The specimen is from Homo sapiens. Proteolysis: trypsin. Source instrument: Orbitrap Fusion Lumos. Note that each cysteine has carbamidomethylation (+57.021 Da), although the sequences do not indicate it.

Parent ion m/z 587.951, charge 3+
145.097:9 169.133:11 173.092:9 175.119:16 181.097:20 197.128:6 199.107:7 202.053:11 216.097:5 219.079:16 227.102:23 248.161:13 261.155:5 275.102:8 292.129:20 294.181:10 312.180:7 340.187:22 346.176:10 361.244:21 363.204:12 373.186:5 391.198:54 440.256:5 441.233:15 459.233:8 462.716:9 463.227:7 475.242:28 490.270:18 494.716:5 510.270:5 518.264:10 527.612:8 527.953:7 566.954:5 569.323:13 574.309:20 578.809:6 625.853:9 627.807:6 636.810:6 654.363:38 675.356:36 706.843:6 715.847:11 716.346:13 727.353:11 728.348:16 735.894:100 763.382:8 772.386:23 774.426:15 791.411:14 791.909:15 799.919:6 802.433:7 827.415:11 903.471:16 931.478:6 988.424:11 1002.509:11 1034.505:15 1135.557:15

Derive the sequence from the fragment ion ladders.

The precursor ion at m/z 587.951 carries charge 3+, so its neutral mass is 1760.831 Da.

From the C-terminus, the y series, with water plus one proton (19.018) as its origin:
y1 175.119: +156.101 = R
y2 312.180: +137.061 = H
y3 475.242: +163.062 = Y
y4 574.309: +99.067 = V
y5 675.356: +101.047 = T
y6 774.426: +99.070 = V
y7 903.471: +129.045 = E
y8 1034.505: +131.034 = M
y9 1135.557: +101.052 = T
From the last y ion to the whole peptide (MH+): 626.28 = a gap that this step does not resolve

The b series is read from the N-terminus and starts from a proton (1.007):
b2 219.079: +218.072 = a mass that would fit A + M(+15.99), or M + S
b(n) 728.348: +509.269 = a gap that this step does not resolve
b(n) 988.424: +260.076 = a mass that would fit E + M

Joining the ladders at b 219.079 and y 1135.557: 408.21 = a gap that this step does not resolve

What the steps support is <218.072><408.21>TMEVTVYHR; they leave the rest open.

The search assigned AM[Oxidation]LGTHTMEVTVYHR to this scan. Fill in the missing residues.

218.072: AM[Oxidation], 218.073 by calculation
408.21: LGTH, 408.212 by calculation
Total: 1760.834 Da calculated, 1760.831 Da from the precursor.

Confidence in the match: confident
Fragment assignments:
y1	175.119
y2	312.180
y3	475.242
y4	574.309
y5	675.356
y6	774.426
y7	903.471
y8	1034.505
y9	1135.557
y10^2+	636.810
y12^2+	715.847
y13^2+	772.386
b2	219.079
b7	728.348
b9	988.424
b9^2+	494.716
y10-H2O^2+	627.807
y12-H2O^2+	706.843
y13-H2O^2+	763.382
y12^2+ 13C	716.346